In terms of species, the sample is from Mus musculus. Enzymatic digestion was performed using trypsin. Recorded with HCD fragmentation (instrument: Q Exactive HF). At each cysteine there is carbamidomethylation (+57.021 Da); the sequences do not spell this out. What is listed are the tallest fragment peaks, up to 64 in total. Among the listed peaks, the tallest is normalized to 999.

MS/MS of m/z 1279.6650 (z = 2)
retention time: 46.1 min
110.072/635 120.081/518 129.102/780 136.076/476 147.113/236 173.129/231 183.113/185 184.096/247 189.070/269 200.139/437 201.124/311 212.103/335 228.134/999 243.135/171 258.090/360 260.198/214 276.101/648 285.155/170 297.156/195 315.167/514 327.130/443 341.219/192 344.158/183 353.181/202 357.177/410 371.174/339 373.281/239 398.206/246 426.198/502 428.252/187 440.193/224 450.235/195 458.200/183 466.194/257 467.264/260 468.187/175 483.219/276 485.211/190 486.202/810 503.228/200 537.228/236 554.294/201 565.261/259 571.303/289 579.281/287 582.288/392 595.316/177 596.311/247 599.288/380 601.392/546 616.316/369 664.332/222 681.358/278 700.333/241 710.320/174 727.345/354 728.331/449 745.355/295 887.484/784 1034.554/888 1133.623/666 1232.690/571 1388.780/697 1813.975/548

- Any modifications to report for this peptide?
  Yes, as follows: succinylation on K20.

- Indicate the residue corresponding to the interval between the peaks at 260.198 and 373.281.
  gap=113.083; residue=leucine or isoleucine (L/I); residue mass=113.084

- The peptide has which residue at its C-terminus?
  Residue: lysine (K).

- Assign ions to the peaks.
  147.113 y_1 | 260.198 y_2 | 373.281 y_3 | 601.392 y_4 | 887.484 y_7 | 1034.554 y_8 | 1133.623 y_9 | 1232.690 y_10 | 1388.780 y_12 | 1813.975 y_16 | 189.070 b_2 | 276.101 b_3 | 503.228 b_5 | 616.316 b_6 | 745.355 b_7 | 129.102 y_1-18 | 258.090 b_3-18 | 371.174 b_4-18 | 486.202 b_5-17 | 599.288 b_6-17 | 727.345 b_7-18 | 728.331 b_7-17 | 173.129 SL-28 internal | 183.113 SL-18 internal | 200.139 LN-28 internal | 201.124 SL internal | 228.134 LN internal | 243.135 LE internal | 297.156 SLN-18 internal | 315.167 SLN internal | 327.130 PDN internal | 341.219 LNL internal | 357.177 NLE internal | 426.198 PDNV internal | 428.252 SLNL internal | 483.219 PDNVG internal | 582.288 PDNVGV internal | 120.081 immonium F

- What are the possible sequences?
  GMSLNLEPDNVGVVVFGNDK[Succinyl]LIK
Match probability: 0.99

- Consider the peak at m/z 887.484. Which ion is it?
  m/z 887.484 = y_7; the last 7 residues (GNDKLIK), charge 1+.